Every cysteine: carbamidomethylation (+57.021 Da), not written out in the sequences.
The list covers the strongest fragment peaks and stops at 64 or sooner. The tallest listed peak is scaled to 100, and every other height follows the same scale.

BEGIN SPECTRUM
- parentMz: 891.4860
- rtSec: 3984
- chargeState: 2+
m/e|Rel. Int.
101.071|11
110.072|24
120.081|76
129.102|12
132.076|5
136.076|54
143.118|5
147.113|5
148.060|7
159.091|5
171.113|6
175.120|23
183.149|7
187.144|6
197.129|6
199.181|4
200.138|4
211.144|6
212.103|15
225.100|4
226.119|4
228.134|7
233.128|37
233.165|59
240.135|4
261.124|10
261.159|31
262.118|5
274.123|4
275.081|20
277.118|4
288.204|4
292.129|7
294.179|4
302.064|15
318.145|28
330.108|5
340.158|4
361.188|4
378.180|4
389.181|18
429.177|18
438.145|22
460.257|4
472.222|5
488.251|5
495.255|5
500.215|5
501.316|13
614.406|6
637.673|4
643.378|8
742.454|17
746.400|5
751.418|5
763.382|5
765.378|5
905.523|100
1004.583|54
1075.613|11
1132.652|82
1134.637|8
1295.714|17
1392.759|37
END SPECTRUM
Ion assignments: 905.523 [y7], 1132.652 [y10], 120.081 [imm(F)], 233.165 [a2], 136.076 [imm(Y)], 1004.583 [y8], 233.128 [internal PY-CO], 1392.759 [y12], 261.159 [b2], 318.145 [internal PYG], 175.120 [y1], 389.181 [internal PYGA], 1295.714 [y11], 742.454 [y6], 501.316 [y4], 101.071 [imm(Q)], 1075.613 [y9], 261.124 [internal PY], 228.134 [internal IN], 292.129 [internal YQ], 614.406 [y5], 171.113 [internal AV], 143.118 [internal AV-CO], 488.251 [internal PYGAV], 277.118 [internal FE], 288.204 [y2], 200.138 [internal IN-CO]
Suggested sequence: LFEPYGAVYQINVLR
Match probability: 99%
PTMs: none; Elemental formula: C85H128N20O22; Precursor error: +3.5 ppm; Matched intensity: 72%; Backbone bonds with an ion: 12 of 14; Precursor neutral mass: 1780.957 Da; Cleavage: one end was not made by the enzyme

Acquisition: Source species: Mus musculus. The proteins had been digested by trypsin. The measurements were made on Q Exactive HF.